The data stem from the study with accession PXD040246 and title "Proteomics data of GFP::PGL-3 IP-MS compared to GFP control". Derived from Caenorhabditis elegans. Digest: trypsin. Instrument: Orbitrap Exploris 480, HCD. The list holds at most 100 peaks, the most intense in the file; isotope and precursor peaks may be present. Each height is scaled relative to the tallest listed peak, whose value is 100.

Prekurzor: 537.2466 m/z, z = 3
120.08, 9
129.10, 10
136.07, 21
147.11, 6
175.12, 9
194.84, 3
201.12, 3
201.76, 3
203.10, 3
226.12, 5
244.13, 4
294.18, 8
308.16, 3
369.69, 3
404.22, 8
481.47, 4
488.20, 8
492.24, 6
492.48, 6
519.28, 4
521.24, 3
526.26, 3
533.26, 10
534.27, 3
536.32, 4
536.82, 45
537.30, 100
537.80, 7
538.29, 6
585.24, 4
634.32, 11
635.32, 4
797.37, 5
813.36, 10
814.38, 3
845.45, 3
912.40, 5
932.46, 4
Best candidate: KDDEPLDYTETQR
Posterior probability: 0.90
Formula: C67H104N18O28; Calculated mass: 1608.7267 Da; Precursor mass error: -5.4 ppm; Share of listed intensity explained: 30%; Bonds covered: 9 of 12; Source protein: DNA-directed RNA polymerase I subunit RPA2 homolog (rpoa-2, Q27493); Taxon: Caenorhabditis elegans; Order not shown by the fragments: K1-D2, D3-E4, T11-Q12
Ion assignments:
- immonium Y, 136.07
- y1+, 175.12
- b2-H2O+, 226.12
- b2+, 244.13
- y3+, 404.22
- b4+, 488.20
- y4+, 533.26
- y4+ 13C, 534.27
- b5+, 585.24
- y5+, 634.32
- y5+ 13C, 635.32
- y6+, 797.37
- b7+, 813.36
- y7+, 912.40